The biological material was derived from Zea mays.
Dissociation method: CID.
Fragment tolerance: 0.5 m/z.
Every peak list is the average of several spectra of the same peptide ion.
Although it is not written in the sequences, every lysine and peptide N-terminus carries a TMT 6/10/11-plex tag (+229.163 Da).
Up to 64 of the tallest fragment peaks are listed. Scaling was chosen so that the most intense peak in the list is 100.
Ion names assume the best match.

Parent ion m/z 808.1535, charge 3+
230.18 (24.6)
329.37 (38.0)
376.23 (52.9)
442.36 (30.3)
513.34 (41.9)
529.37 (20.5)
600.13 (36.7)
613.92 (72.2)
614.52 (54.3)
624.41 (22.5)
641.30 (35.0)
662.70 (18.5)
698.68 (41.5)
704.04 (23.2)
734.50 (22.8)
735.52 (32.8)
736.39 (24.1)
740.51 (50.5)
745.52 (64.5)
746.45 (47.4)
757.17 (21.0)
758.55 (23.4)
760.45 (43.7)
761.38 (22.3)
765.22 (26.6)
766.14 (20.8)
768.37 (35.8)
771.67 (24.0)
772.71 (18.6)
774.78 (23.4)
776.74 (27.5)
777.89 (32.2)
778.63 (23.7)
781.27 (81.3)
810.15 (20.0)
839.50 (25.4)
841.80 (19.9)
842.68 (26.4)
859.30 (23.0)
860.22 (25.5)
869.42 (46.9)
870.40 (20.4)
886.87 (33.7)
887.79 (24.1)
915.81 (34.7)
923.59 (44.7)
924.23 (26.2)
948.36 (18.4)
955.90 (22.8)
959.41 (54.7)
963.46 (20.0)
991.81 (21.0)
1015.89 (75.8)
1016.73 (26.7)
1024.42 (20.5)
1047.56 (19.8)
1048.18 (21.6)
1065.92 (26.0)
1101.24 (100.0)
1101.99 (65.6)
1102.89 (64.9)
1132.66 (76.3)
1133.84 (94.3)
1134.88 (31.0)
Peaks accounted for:
376.23 y1
513.34 y2
641.30 y3
839.50 y5
777.89 y9++
1047.56 y15++
329.37 b1
442.36 b2
529.37 b3
869.42 b7
613.92 b8++
662.70 b9++
955.90 b14++
1024.42 b15++
624.41 y3-NH3
740.51 y4 or b6
870.40 b7 iso1
Possible peptides: {"VISGPGEKPM[Oxidation]IVVQHK": "confident, 99%"}
PTMs: oxidation on M10; Share of listed intensity explained: 25%